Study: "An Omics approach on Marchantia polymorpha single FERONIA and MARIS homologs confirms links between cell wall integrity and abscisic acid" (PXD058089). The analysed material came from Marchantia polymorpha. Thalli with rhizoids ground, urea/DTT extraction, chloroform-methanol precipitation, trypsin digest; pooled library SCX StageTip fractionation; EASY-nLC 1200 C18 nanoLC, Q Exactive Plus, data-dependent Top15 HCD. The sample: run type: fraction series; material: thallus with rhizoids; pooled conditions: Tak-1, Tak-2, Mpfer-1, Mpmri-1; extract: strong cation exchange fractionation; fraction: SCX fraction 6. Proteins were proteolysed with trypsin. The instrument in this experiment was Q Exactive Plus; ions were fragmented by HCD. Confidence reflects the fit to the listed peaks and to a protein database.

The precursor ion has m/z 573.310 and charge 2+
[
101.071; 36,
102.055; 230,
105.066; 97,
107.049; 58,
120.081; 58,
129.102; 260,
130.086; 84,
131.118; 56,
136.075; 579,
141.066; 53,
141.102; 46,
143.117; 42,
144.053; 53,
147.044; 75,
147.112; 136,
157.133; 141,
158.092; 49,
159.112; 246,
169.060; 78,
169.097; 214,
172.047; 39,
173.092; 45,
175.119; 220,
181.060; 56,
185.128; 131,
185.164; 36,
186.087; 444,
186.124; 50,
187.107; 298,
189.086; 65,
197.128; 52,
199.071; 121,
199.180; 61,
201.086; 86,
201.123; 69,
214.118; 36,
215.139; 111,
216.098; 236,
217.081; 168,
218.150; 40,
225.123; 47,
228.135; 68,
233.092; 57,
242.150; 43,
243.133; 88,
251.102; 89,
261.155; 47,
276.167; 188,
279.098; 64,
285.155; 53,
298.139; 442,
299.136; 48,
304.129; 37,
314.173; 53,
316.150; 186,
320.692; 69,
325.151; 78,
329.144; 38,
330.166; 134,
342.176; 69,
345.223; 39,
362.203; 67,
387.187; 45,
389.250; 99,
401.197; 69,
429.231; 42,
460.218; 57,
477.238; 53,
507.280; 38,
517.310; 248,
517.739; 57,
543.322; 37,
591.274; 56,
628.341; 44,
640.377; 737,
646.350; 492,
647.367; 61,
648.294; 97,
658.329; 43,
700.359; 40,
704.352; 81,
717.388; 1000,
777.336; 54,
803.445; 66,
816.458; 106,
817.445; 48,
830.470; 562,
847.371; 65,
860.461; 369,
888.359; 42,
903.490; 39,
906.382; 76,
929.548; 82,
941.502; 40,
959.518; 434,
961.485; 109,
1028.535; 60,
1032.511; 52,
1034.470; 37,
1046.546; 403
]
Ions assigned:
175.119,y1+ +R
276.167,y2+ +T
389.250,y3+ +I
517.310,y4+ +Q
646.350,y5+ +E
717.388,y6+ +A
830.470,y7+ +L
959.518,y8+ +E
1046.546,y9+ +S
187.107,b2+ +VS
316.150,b3+ +E
429.231,b4+ +L
158.092,y1-NH3+
628.341,y5-H2O+
700.359,y6-NH3+
941.502,y8-H2O+
1028.535,y9-H2O+
169.097,b2-H2O+
298.139,b3-H2O+
159.112,a2+
157.133,internal LA-CO
173.092,internal AE-CO
185.128,internal LA
189.086,internal SE-CO
197.128,internal IT-H2O
199.071,internal SE-H2O
201.086,internal AE
215.139,internal IT
217.081,internal SE
225.123,internal EL-H2O
242.150,internal QI
243.133,internal EL
314.173,internal ELA
329.144,internal AEQ
330.166,internal SEL
101.071,immonium Q
102.055,immonium E
Likeliest peptide: VSELAEQITR
How sure: 99%
Also possible: none
Chemical formula: C48H84N14O18
Theoretical neutral mass: 1144.6088 Da
Matched intensity: 53%
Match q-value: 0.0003
Order not shown by the fragments: none